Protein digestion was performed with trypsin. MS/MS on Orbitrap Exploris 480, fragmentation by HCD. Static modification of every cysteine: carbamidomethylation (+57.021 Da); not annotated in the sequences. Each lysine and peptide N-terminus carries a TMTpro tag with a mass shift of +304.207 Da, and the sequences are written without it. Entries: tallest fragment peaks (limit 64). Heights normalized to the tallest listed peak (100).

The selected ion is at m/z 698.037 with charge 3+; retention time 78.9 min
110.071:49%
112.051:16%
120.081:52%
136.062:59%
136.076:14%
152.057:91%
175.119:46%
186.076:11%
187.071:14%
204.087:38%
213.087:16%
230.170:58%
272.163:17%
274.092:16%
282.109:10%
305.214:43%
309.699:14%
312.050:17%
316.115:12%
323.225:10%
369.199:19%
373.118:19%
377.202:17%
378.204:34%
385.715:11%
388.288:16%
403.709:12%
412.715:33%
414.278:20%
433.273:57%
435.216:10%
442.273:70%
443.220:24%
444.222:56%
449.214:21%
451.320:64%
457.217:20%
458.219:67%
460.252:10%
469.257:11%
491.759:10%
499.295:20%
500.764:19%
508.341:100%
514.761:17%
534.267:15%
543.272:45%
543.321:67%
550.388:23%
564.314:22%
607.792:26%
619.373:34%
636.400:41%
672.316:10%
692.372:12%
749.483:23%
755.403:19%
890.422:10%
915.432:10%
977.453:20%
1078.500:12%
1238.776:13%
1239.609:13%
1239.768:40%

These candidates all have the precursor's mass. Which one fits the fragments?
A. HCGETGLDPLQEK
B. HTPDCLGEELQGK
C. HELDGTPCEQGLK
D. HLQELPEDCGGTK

The answer is B.

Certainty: 0.99
Marked peaks: 451.320 is y1; 508.341 is y2; 636.400 is y3; 749.483 is y4; 442.273 is b1; 543.321 is b2; 272.163 is b2 2+; 755.403 is b4; 378.204 is b4 2+; 915.432 is b5; 458.219 is b5 2+; 514.761 is b6 2+; 543.272 is b7 2+; 607.792 is b8 2+; 672.316 is b9 2+; 619.373 is y3-NH3; 369.199 is b4-H2O 2+; 449.214 is b5-H2O 2+; 534.267 is b7-H2O 2+; 414.278 is a1; 187.071 is GE internal; 213.087 is PD internal; 316.115 is GEE internal; 373.118 is PDC internal; 110.071 is H immonium; 305.214 is whole tag